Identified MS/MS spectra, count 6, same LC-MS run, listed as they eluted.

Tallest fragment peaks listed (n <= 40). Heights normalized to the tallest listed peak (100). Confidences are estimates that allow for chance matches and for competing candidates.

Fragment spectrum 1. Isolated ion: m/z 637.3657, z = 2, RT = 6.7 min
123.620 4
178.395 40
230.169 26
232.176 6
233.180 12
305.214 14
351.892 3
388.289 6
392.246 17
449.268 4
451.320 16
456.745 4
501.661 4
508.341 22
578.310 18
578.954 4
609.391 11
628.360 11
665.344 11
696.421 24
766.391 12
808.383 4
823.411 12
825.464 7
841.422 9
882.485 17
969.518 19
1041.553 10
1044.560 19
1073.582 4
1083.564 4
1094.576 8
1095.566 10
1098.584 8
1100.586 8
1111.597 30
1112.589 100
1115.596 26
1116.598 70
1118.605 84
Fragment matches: 305.21 [intact tag], 392.25 [b1+], 449.27 [b2+], 451.32 [y1+], 508.34 [y2+], 578.31 [b3+], 609.39 [y3+], 628.36 [p-H2O++], 665.34 [b4+], 696.42 [y4+], 766.39 [b5+], 823.41 [b6+], 825.46 [y5+], 882.49 [y6+]
Candidate peptides:
#1 (+304.21)-SGESTGK(+304.21): firm
Modified residues: a TMTpro tag on the N-terminus and a TMTpro tag on K7; Formula: C41[13C]14H94N10[15N]4O19; Monoisotopic mass: 1272.7171 Da; Bond coverage: 6 of 6; Protein: Ubiquitin-binding protein CUE5 (CUE5, Q08412); Protein's organism: Saccharomyces cerevisiae; Measured neutral mass: 1272.717 Da; Order not fixed by the main ion series: none

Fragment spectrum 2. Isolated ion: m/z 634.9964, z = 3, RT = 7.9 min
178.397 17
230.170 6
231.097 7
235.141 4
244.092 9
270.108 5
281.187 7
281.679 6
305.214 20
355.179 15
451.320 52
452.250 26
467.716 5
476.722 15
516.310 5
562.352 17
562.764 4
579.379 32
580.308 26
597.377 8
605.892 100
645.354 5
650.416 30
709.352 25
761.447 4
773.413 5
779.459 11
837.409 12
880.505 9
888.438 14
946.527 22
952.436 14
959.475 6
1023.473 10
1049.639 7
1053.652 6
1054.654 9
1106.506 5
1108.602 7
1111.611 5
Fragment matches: 231.10 [internal TE], 244.09 [internal QD], 281.68 [y2-NH3++], 305.21 [intact tag], 451.32 [y1+], 452.25 [b1+], 516.31 [b2-CH4SO+], 562.35 [y2-NH3+], 579.38 [y2+], 580.31 [b2+], 645.35 [b3-CH4SO+], 650.42 [y3+], 709.35 [b3+], 761.45 [y4-H2O+], 773.41 [b4-CH4SO+], 779.46 [y4+], 837.41 [b4+], 880.51 [y5+], 888.44 [b5-CH4SO+], 952.44 [b5+], 959.48 [b6-CH4SO+], 1023.47 [b6+], 1106.51 [b7-H2O+]
Candidate peptides:
#1 (+304.21)-M(+15.99)QEQDATEAQK(+304.21): firm
Modified residues: a TMTpro tag on the N-terminus, oxidation on M1 and a TMTpro tag on K11; Formula: C66[13C]14H133N17[15N]4O29S; Monoisotopic mass: 1901.9650 Da; Bond coverage: 10 of 10; Protein: rRNA-processing protein EBP2 (EBP2, P36049); Protein's organism: Saccharomyces cerevisiae; Measured neutral mass: 1901.967 Da; Order not fixed by the main ion series: none

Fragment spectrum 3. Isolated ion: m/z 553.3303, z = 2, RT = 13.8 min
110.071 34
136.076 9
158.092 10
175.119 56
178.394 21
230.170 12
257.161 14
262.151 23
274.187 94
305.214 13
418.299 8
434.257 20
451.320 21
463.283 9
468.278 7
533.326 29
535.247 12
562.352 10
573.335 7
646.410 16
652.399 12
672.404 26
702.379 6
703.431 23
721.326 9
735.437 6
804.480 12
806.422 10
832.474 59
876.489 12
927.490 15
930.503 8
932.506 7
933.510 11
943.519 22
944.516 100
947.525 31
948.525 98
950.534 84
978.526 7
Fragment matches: 158.09 [y1-NH3+], 175.12 [y1+], 257.16 [y2-NH3+], 274.19 [y2+], 305.21 [intact tag], 434.26 [b1+], 533.33 [b2+], 573.34 [y5+], 646.41 [b3+], 672.40 [y6+], 703.43 [b4+], 804.48 [a5+], 832.47 [b5+]
Candidate peptides:
#1 (+304.21)-EVLGEVR: firm
Modified residues: a TMTpro tag on the N-terminus; Formula: C42[13C]7H85N11[15N]2O15; Monoisotopic mass: 1104.6464 Da; Bond coverage: 6 of 6; Protein: Histidine biosynthesis trifunctional protein (HIS4, P00815); Protein's organism: Saccharomyces cerevisiae; Measured neutral mass: 1104.646 Da; Order not fixed by the main ion series: none

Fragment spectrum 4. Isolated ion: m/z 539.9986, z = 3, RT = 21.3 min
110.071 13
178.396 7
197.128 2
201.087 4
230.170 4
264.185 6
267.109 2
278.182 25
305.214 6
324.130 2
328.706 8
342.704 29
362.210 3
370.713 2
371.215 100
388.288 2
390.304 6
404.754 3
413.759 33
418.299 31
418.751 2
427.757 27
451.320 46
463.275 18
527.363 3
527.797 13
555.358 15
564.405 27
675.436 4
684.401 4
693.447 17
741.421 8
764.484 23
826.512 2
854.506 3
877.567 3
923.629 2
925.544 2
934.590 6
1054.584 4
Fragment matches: 110.07 [immonium H], 201.09 [internal AE], 267.11 [internal HE], 278.18 [b2++], 305.21 [intact tag], 324.13 [internal HEG], 342.70 [b3++], 362.21 [b4-H2O++], 371.22 [b4++], 390.30 [a1+], 418.30 [b1+], 418.75 [b5-H2O++], 427.76 [b5++], 451.32 [y1+], 463.28 [b6++], 527.36 [a2+], 527.80 [b7++], 555.36 [b2+], 564.41 [y2+], 675.44 [y3-H2O+], 684.40 [b3+], 693.45 [y3+], 741.42 [b4+], 764.48 [y4+], 826.51 [a5+], 854.51 [b5+], 877.57 [y5+], 925.54 [b6+], 934.59 [y6+], 1054.58 [b7+]
Candidate peptides:
#1 (+304.21)-IHEGLAEIK(+304.21): firm
Modified residues: a TMTpro tag on the N-terminus and a TMTpro tag on K9; Formula: C61[13C]14H126N14[15N]4O20; Monoisotopic mass: 1616.9747 Da; Bond coverage: 8 of 8; Protein: Argininosuccinate lyase (ARG4, P04076); Protein's organism: Saccharomyces cerevisiae; Measured neutral mass: 1616.974 Da; Order not fixed by the main ion series: none

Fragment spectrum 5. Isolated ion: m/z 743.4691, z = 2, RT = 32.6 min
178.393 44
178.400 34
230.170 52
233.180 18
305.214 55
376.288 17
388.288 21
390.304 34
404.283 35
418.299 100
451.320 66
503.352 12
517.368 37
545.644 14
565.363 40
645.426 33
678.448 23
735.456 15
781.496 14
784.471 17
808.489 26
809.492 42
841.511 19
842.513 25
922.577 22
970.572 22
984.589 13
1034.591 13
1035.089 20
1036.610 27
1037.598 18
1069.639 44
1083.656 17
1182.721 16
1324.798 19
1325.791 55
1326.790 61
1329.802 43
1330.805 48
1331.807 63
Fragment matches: 305.21 [intact tag], 390.30 [a1+], 418.30 [b1+], 451.32 [y1+], 517.37 [b2+], 565.36 [y2+], 645.43 [b3+], 678.45 [y3+], 808.49 [b4+], 841.51 [y4+]
Candidate peptides:
#1 (+304.21)-IVQYINK(+304.21): firm
Modified residues: a TMTpro tag on the N-terminus and a TMTpro tag on K7; Formula: C57[13C]14H118N12[15N]4O17; Monoisotopic mass: 1484.9212 Da; Bond coverage: 6 of 6; Protein: Serine hydroxymethyltransferase, cytosolic (SHM2, P37291); Protein's organism: Saccharomyces cerevisiae; Measured neutral mass: 1484.924 Da; Order not fixed by the main ion series: none

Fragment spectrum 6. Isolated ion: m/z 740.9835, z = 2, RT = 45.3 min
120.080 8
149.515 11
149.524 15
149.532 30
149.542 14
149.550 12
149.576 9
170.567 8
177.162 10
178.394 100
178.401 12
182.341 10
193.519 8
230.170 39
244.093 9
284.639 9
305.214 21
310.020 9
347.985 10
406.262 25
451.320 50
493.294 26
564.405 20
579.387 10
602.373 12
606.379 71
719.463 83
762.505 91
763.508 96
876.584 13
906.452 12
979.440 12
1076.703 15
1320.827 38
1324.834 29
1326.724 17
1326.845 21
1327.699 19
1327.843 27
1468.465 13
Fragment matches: 305.21 [intact tag], 406.26 [b1+], 451.32 [y1+], 493.29 [b2+], 564.41 [y2+], 606.38 [b3+], 719.46 [b4+], 762.51 [y4+]
Candidate peptides:
#1 (+304.21)-TSLLPTIK(+304.21): firm
Modified residues: a TMTpro tag on the N-terminus and a TMTpro tag on K8; Formula: C56[13C]14H123N11[15N]4O18; Monoisotopic mass: 1479.9522 Da; Bond coverage: 6 of 7; Protein: Ribonuclease P protein subunit RPR2 (RPR2, P40571); Protein's organism: Saccharomyces cerevisiae; Measured neutral mass: 1479.952 Da; Order not fixed by the main ion series: P5-T6

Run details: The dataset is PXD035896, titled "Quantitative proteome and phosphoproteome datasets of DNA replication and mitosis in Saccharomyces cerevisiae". The origin of the sample is Saccharomyces cerevisiae. Cells harvested by centrifugation, rinsed with 20% TCA, digested, TMT-labelled and multiplexed; proteome and phosphopeptide-enriched fractions analysed on Orbitrap Fusion Lumos and Orbitrap Eclipse. Sample conditions: strain: W303; material: cells; genotype: wild type; medium: YEPD (yeast extract, peptone, glucose); method: TMT isobaric labelling. Digestion of the proteins employed trypsin. The technique used to fragment the peptides was HCD.